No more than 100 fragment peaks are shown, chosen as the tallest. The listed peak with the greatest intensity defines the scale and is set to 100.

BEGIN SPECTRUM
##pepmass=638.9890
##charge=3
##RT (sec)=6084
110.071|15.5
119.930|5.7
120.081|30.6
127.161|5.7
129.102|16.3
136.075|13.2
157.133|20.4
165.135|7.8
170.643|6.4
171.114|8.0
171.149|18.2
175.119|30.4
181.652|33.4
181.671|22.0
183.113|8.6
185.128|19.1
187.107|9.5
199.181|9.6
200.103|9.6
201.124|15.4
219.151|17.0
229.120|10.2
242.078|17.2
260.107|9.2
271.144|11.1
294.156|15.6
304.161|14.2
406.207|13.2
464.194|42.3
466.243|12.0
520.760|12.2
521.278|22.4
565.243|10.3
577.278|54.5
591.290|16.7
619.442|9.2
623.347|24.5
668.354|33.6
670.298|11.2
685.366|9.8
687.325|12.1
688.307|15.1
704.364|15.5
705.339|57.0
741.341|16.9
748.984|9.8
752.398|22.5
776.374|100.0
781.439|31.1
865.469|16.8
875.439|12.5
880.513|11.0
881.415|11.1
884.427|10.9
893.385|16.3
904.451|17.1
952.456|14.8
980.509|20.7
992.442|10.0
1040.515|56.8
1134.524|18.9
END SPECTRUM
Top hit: VGHINFLGSDVAQLC(+57.02)ER (confidence 0.99)
Modified residues: carbamidomethylation on C15 | Chemical formula: C82H131N25O26S | Cleavages seen: 11 of 16 | Residues whose order the peaks leave open: V1-H3, I4-N5, G8-D10
Peak annotations:
776.37 → y6
705.34 → y5
1040.52 → b10
577.28 → y4
464.19 → y3
668.35 → b6
781.44 → b7
120.08 → imm(F)
175.12 → y1
521.28 → b5
1134.52 → y10
129.10 → a2
294.16 → b3
110.07 → imm(H)
688.31 → y5-NH3
304.16 → y2
875.44 → y7
520.76 → b10^2
687.33 → y5-H2O
200.10 → int. AQ
171.11 → int. LG

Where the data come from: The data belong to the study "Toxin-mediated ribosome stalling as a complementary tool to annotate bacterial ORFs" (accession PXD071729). The sample comes from Mycobacterium tuberculosis H37Rv. Proteolytic enzyme: trypsin. MS instrument: Orbitrap Eclipse.